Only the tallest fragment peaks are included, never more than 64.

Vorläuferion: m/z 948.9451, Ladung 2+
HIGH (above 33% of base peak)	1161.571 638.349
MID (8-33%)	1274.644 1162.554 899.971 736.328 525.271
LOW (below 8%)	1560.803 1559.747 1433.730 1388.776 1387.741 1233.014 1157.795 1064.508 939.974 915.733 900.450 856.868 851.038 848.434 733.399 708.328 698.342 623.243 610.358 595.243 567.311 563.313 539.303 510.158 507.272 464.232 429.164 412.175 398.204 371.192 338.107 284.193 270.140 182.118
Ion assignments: 464.232 [y4], 563.313 [y5 +V], 733.399 [y7 +AV], 848.434 [y8 +D], 1064.508 [y10 +SE], 1161.571 [y11 +P], 1274.644 [y12 +L], 1387.741 [y13 +I], 338.107 [b3 +VAS[+79.9663]], 510.158 [b5 +GD], 623.243 [b6 +I], 736.328 [b7 +L], 412.175 [b5-H3PO4], 525.271 [b6-H3PO4], 638.349 [b7-H3PO4], 595.243 [a6], 708.328 [a7], 899.971 [prec-H3PO4++], 429.164 [internal-PSED]
Sequences that fit:
- VAS[+79.9663]GDILPSEDAVVSTEK | near certain
Calculated mass: 1895.8765 Da | Precursor mass error: -0.5 ppm | Intensity explained: 82% | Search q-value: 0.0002 | Order not fixed by the main ion series: V1-S3, G4-D5, S9-E10, A12-V13, S15-K18

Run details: Organism of origin: Arabidopsis thaliana. The protease here was trypsin. MS used: TripleTOF 5600.